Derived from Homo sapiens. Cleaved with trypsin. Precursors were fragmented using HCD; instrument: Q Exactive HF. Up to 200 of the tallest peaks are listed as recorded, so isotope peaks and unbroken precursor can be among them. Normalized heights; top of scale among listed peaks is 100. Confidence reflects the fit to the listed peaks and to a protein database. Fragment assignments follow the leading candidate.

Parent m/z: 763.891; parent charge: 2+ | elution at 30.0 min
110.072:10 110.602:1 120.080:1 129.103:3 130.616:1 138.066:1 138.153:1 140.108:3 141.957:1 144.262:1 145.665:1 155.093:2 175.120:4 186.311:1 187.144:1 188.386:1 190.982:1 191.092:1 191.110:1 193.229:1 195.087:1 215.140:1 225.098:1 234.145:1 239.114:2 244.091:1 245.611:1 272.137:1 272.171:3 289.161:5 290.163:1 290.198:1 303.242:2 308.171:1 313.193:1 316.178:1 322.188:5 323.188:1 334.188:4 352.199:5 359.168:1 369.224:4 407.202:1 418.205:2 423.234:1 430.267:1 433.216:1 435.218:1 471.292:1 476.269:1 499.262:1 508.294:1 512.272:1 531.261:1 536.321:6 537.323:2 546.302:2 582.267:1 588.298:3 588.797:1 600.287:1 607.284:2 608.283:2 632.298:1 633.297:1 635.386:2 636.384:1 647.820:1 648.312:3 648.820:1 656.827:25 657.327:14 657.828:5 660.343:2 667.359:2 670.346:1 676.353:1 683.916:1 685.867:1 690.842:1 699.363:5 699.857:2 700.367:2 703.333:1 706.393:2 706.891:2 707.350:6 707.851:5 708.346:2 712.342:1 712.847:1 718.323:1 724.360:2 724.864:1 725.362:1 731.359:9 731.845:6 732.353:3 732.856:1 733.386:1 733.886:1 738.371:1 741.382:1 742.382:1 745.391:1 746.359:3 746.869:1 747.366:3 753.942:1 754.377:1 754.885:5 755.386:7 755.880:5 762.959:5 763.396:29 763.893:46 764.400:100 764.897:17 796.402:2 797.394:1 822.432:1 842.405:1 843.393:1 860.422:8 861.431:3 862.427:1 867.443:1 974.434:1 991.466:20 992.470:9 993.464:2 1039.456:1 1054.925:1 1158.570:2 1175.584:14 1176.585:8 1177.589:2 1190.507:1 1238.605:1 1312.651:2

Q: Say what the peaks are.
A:
y1: 175.120
y2: 289.161
y3: 418.205
y4: 546.302
y5: 660.343
y7: 860.422
y8: 991.466
y9: 1175.584
y9++: 588.298
y10: 1312.651
y10++: 656.827
y11++: 707.350
b2: 215.140
b3: 352.199
b4: 536.321
b5: 667.359
b6: 796.402
b7: 867.443
y2-NH3: 272.137
y7-H2O: 842.405
y7-NH3: 843.393
y8-NH3: 974.434
y9-NH3: 1158.570
y10-H2O++: 647.820
y10-NH3++: 648.312
b3-H2O: 334.188
a2: 187.144
parent-H2O++: 754.885
parent-NH3++: 755.386
parent++: 763.893
int(TH): 239.114
int(HK[Propionyl]): 322.188
int(THK[Propionyl]): 423.234
imm(H): 110.072
y2 iso1: 290.163
int(HK[Propionyl]) iso1: 323.188
b4 iso1: 537.323
y9++ iso1: 588.797
y10++ iso1: 657.327
y10++ iso2: 657.828
y11++ iso1: 707.851
y7 iso1: 861.431
y7 iso2: 862.427
y8 iso1: 992.470
y8 iso2: 993.464
y9 iso1: 1176.585
y9 iso2: 1177.589

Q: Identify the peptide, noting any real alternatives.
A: LTHK[Propionyl]MEANKENR [highly likely, 90%]

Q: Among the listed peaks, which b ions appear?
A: b2, b3, b4, b5, b6 and b7.

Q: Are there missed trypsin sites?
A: Yes: after K9 (1 in all).

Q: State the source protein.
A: Stathmin (STMN1, P16949), residues 101 to 112.